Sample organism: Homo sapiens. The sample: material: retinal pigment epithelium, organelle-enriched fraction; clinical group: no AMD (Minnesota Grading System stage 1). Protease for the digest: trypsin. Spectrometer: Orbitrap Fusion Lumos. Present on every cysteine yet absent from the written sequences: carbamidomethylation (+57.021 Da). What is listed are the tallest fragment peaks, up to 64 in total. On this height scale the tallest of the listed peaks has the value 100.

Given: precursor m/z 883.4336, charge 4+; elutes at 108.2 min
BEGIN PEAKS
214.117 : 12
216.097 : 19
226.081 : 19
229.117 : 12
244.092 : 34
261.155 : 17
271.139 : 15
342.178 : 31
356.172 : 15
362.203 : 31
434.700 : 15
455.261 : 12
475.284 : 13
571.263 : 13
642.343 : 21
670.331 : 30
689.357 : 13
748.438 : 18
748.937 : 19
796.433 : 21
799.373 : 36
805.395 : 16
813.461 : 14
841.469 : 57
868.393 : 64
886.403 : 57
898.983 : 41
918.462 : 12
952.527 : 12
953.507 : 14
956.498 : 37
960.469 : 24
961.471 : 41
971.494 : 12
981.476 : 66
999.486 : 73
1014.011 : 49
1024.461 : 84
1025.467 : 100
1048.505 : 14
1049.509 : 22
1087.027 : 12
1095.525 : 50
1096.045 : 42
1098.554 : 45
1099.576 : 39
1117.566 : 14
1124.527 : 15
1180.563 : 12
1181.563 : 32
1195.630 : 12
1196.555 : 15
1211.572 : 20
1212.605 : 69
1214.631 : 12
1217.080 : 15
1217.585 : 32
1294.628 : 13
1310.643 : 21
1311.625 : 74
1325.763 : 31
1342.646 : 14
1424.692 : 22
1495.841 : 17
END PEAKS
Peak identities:
m/z 261.155: y_2 +NK
m/z 362.203: y_3 +T
m/z 475.284: y_4 +L
m/z 796.433: y_7 +PSH
m/z 952.527: y_8 +R
m/z 1325.763: y_11 +ILF
m/z 748.438: y_13^2 +GI
m/z 841.469: y_15^2 +GE
m/z 898.983: y_16^2 +N(deam)
m/z 956.498: y_17^2 +D
m/z 1014.011: y_18^2 +D
m/z 1217.080: y_21^2 +NEY
m/z 356.172: b_3 +FAH
m/z 571.263: b_5 +TN
m/z 670.331: b_6 +V
m/z 799.373: b_7 +E
m/z 886.403: b_8 +S
m/z 999.486: b_9 +L
m/z 1098.554: b_10 +V
m/z 1212.605: b_11 +N
m/z 1087.027: y_19-NH3^2
m/z 868.393: b_8-H2O
m/z 434.700: b_8-H2O^2
m/z 981.476: b_9-H2O
m/z 971.494: a_9
m/z 214.117: int(NV)
m/z 216.097: int(TN)
m/z 226.081: int(NE-H2O)
m/z 229.117: int(VE)
m/z 244.092: int(NE)
m/z 748.937: y_13^2 isotope
m/z 1217.585: y_21^2 isotope
Rank 1: FAHTNVESLVNEYDDN(deam)GEGIILFRPSHLTNK
Reliability: 99%
Molecular formula: C156H236N42O52 | Theoretical neutral mass: 3529.7114 Da | Error: -1.7 ppm | Intensity explained: 54% | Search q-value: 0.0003 | From protein: Protein disulfide-isomerase A3 (PDIA3, P30101) | Protein's organism: Homo sapiens | Measured neutral mass: 3529.705 Da | Residues whose order the peaks leave open: F1-H3, T4-N5, E12-Y13, G17-E18, G19-I20, I21-F23, P25-H27, N30-K31